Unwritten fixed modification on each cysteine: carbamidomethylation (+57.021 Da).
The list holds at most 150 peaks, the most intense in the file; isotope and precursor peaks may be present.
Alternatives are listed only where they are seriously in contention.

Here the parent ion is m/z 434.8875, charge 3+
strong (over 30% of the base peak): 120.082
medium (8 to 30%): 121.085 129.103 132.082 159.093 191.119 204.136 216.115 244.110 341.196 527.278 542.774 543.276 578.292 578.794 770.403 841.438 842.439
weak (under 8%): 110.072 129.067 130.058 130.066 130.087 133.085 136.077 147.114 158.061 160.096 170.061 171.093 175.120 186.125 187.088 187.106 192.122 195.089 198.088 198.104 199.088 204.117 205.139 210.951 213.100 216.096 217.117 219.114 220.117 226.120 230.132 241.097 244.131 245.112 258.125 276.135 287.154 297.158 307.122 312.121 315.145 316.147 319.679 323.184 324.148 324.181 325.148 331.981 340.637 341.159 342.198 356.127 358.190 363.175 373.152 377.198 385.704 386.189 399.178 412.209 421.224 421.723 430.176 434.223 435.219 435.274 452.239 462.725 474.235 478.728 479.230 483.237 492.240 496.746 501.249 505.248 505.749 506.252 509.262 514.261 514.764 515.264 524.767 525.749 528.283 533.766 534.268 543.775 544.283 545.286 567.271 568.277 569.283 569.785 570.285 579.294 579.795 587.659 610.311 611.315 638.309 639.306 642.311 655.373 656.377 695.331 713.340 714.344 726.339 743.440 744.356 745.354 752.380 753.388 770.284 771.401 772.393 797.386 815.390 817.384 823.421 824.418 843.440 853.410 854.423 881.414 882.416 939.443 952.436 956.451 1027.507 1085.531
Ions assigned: 147.114 y1; 204.136 y2; 341.196 y3; 527.278 y4; 655.373 y5; 770.403 y6; 385.704 y6^2+; 841.438 y7; 421.224 y7^2+; 514.261 y8^2+; 542.774 y9^2+; 578.292 y10^2+; 219.114 b2; 276.135 b3; 129.103 y1-H2O; 130.087 y1-NH3; 186.125 y2-H2O; 323.184 y3-H2O; 319.679 y5-NH3^2+; 823.421 y7-H2O; 824.418 y7-NH3; 505.749 y8-NH3^2+; 533.766 y9-H2O^2+; 569.283 y10-H2O^2+; 258.125 b3-H2O; 191.119 a2; 129.067 int AG; 195.089 int HG; 216.115 int GW-CO; 244.110 int GW; 244.131 int DK; 315.145 int AGW; 324.148 int WH; 373.152 int WAD; 430.176 int GWAD; 501.249 int WADK; 567.271 int DKWH; 110.072 Imm-H; 120.082 Imm-F; 159.093 Imm-W; 121.085 Imm-F 13C; 160.096 Imm-W 13C; 192.122 a2 13C; 205.139 y2 13C; 217.117 int GW-CO 13C; 220.117 b2 13C; 245.112 int GW 13C; 316.147 int AGW 13C; 342.198 y3 13C; 421.723 y7^2+ 13C; 506.252 y8-NH3^2+ 13C; 514.764 y8^2+ 13C; 515.264 y8^2+ 13C2; 528.283 y4 13C; 534.268 y9-H2O^2+ 13C; 543.276 y9^2+ 13C; 543.775 y9^2+ 13C2; 568.277 int DKWH 13C; 569.785 y10-H2O^2+ 13C; 570.285 y10-H2O^2+ 13C2; 578.794 y10^2+ 13C; 579.294 y10^2+ 13C2; 579.795 y10^2+ 13C3; 656.377 y5 13C; 771.401 y6 13C; 842.439 y7 13C; 843.440 y7 13C2
Likeliest peptide: FAGWADKWHGK
Reliability: almost certain
PTMs: none | Chemical formula: C63H83N17O14 | Theoretical neutral mass: 1301.6305 Da | Precursor error: +7.8 ppm | Explained intensity: 84% | Bond coverage: 10 of 10 | Protein: Aldehyde dehydrogenase X, mitochondrial (ALDH1B1, P30837) | Protein positions: 149-159 | Neutral mass: 1301.641 Da

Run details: The biological material was derived from Homo sapiens. The peptide ions were fragmented by HCD.